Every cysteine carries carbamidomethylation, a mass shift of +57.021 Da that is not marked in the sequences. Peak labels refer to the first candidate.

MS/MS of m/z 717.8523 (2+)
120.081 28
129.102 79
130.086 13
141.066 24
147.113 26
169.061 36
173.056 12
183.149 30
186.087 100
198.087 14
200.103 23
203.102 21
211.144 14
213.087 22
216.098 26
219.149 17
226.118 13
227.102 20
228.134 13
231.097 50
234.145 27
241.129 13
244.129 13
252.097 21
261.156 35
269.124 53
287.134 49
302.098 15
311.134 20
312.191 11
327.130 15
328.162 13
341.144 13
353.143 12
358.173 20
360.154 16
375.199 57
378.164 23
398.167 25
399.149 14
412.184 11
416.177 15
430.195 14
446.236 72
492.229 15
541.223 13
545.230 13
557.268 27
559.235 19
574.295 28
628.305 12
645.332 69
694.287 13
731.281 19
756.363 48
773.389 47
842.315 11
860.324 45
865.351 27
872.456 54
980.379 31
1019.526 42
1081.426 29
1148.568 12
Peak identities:
mz,ion
147.113,y(1)
261.156,y(2)
375.199,y(3)
446.236,y(4)
574.295,y(5)
645.332,y(6)
773.389,y(7)
872.456,y(8)
1019.526,y(9)
1148.568,y(10)
186.087,b(2)
287.134,b(3)
416.177,b(4)
129.102,y(1)-H2O
130.086,y(1)-NH3
244.129,y(2)-NH3
358.173,y(3)-NH3
557.268,y(5)-NH3
628.305,y(6)-NH3
756.363,y(7)-NH3
169.061,b(2)-NH3
269.124,b(3)-H2O
398.167,b(4)-H2O
399.149,b(4)-NH3
545.230,b(5)-H2O
198.087,internal NT-H2O
200.103,internal QA
203.102,internal TE-CO
213.087,internal TE-H2O
216.098,internal NT
228.134,internal VQ
231.097,internal TE
328.162,internal QAQ
360.154,internal TEF-H2O
378.164,internal TEF
120.081,immonium F
Ranking: {"ANTEFVQAQANNK": "almost certain, 99%"}
Calculated monoisotopic mass: 1433.6899 Da
Explained intensity: 70%
Bonds covered: 11 of 12
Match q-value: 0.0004
Organism: Spodoptera frugiperda

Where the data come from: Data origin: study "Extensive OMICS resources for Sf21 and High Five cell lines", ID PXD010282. The study covers Spodoptera frugiperda and Trichoplusia ni. Sample conditions: strain: Sf21; material: cells; extract: tryptic peptides, high pH reversed-phase prefractionated; method: MaxQuant Andromeda peak list, HCD FTMS. Digestion protease: trypsin. Processing: isotope clusters collapsed and converted to charge 1; other peaks left as measured.